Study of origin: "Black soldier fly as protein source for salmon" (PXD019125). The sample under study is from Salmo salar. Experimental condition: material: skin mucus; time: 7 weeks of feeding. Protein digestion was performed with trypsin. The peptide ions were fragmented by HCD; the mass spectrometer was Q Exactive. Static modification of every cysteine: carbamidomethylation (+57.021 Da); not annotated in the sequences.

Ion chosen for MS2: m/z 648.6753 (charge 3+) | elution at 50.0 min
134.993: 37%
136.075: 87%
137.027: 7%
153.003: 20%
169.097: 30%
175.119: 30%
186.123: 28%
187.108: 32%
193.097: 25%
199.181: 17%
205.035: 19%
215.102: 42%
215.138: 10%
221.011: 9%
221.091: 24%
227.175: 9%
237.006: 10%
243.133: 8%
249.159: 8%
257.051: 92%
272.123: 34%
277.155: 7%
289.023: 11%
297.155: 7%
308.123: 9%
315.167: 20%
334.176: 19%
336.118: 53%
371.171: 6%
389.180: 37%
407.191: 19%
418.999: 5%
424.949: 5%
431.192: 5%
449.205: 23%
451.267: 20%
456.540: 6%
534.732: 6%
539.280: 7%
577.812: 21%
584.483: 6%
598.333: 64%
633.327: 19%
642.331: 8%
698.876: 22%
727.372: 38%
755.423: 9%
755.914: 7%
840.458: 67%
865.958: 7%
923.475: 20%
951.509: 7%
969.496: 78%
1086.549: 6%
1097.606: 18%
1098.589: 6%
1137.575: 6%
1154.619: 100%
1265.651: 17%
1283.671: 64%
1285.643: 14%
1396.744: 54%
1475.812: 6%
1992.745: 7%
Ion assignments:
immonium Y 136.075
y1 175.119
int GK 186.123
a2 187.108
int GY-CO 193.097
int IL-CO 199.181
b2 215.102
int LE-CO 215.138
int GY 221.091
int IL 227.175
int LE 243.133
int YI-CO 249.159
b3 272.123
int YI 277.155
int EGK-H2O 297.155
int EGK 315.167
int GYI 334.176
int DGY 336.118
int DGYI 449.205
y3 451.267
y9^2+ 577.812
y4 598.333
y10-H2O^2+ 633.327
y10^2+ 642.331
y11^2+ 698.876
y5 727.372
y12^2+ 755.423
y6 840.458
y7 969.496
b10-H2O 1086.549
y8 1097.606
y9-NH3 1137.575
y9 1154.619
y10-H2O 1265.651
y10 1283.671
y11 1396.744
Hits:
* VDGYILEGKELEFYLR, confident, 99%
Molecular formula: C91H138N20O27
Monoisotopic mass: 1943.0040 Da
Matched intensity: 72%
Cleavages seen: 13 of 15
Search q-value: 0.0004
Taxon: Salmo salar